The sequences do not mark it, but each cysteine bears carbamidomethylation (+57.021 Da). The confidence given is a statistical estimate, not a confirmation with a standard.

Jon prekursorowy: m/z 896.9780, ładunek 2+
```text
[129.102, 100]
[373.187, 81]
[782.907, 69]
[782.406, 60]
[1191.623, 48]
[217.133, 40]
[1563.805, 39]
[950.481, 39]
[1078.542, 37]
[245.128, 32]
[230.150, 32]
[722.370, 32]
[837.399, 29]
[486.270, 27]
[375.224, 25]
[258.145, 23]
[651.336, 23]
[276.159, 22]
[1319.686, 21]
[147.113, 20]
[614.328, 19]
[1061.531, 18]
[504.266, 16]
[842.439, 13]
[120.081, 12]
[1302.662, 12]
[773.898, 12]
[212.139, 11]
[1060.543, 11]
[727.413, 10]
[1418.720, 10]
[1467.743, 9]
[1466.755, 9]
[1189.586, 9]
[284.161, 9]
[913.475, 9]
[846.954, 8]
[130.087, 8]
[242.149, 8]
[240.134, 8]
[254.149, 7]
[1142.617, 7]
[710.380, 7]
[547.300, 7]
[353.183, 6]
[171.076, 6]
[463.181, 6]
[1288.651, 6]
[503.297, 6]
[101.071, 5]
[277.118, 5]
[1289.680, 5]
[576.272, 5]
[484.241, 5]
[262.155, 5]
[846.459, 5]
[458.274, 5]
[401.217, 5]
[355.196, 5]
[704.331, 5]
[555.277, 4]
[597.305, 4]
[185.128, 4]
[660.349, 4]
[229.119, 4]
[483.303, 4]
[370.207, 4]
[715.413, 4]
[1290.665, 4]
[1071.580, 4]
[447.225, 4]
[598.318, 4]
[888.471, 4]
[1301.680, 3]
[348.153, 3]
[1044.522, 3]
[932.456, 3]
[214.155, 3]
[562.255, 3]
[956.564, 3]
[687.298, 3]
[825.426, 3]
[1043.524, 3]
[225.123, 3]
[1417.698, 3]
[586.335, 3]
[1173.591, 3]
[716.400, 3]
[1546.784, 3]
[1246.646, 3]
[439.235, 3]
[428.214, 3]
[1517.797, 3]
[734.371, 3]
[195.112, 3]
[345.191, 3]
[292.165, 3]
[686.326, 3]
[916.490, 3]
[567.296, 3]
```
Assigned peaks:
147.113 y1
276.159 y2
375.224 y3
504.266 y4
651.336 y5
722.370 y6
837.399 y7
950.481 y8
1078.542 y9
1191.623 y10
1319.686 y11
660.349 y11++
1466.755 y12
1563.805 y13
782.406 y13++
846.459 y14++
230.150 b2
715.413 b6
956.564 b8
1071.580 b9
1142.617 b10
1289.680 b11
1418.720 b12
1517.797 b13
129.102 y1-H2O
130.087 y1-NH3
258.145 y2-H2O
1301.680 y11-H2O
1302.662 y11-NH3
1546.784 y13-NH3
773.898 y13-NH3++
212.139 b2-H2O
888.471 prec-NH3++
214.155 int. QL-CO
217.133 int. PF-CO
229.119 int. LD
242.149 int. QL
245.128 int. PF
277.118 int. FE
348.153 int. AFE
370.207 int. QLQ
373.187 int. PFQ
428.214 int. QLDA
447.225 int. LDAF
463.181 int. DAFE
486.270 int. PFQL
614.328 int. PFQLQ
727.413 int. PFQLQL
101.071 imm Q
120.081 imm F
782.907 y13++ isotope
846.954 y14++ isotope
Candidate: TKPFQLQLDAFEVEK (prob. 99%)
Chemical formula: C83H129N19O25
Theoretical neutral mass: 1791.9407 Da
Precursor error: +0.4 ppm
Share of listed intensity explained: 80%
Observed mass: 1791.941 Da
Residues whose order the peaks leave open: none

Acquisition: Recorded for this sample: run type: standard. Fragmentation: HCD. Source: synthetic peptides.